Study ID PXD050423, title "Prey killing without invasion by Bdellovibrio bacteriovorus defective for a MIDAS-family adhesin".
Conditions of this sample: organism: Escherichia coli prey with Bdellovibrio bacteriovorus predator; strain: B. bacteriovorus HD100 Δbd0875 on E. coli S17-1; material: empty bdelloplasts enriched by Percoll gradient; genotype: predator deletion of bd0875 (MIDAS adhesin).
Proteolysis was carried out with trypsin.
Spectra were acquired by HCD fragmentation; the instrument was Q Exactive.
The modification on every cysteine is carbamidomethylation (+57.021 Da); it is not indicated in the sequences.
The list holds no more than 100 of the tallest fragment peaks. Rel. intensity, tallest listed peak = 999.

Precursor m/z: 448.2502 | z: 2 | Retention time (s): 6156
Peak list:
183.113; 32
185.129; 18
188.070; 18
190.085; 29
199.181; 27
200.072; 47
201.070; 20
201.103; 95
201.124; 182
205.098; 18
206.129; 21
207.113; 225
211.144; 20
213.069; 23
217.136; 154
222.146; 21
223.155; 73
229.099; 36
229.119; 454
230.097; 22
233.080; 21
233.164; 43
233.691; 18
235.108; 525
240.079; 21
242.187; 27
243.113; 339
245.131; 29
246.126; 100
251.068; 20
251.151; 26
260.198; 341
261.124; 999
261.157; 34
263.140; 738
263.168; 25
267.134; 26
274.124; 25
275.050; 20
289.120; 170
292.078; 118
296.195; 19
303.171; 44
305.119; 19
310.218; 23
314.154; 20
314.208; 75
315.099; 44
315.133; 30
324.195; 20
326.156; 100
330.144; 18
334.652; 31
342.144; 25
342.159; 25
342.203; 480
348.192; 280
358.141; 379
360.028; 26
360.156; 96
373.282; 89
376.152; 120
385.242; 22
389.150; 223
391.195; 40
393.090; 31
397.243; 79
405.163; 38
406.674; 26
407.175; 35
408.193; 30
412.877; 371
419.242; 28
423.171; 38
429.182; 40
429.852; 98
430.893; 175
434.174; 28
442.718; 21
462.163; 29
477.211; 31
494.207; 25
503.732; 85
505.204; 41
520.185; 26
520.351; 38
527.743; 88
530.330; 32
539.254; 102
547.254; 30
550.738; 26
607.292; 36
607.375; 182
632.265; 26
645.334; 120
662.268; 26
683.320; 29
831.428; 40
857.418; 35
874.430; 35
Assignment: M(ox)IDFLLK (prob. 55%) / FIM(ox)DIKI (prob. 20%)
The evidence is split between these peptides.
Measured neutral mass: 894.486 Da
Labelled peaks, taking the likeliest candidate: 242.187 [y2-H2O+]; 243.113 [b2-H2O+]; 260.198 [y2+]; 261.124 [b2+]; 358.141 [b3-H2O+]; 373.282 [y3+]; 376.152 [b3+]; 520.351 [y4+]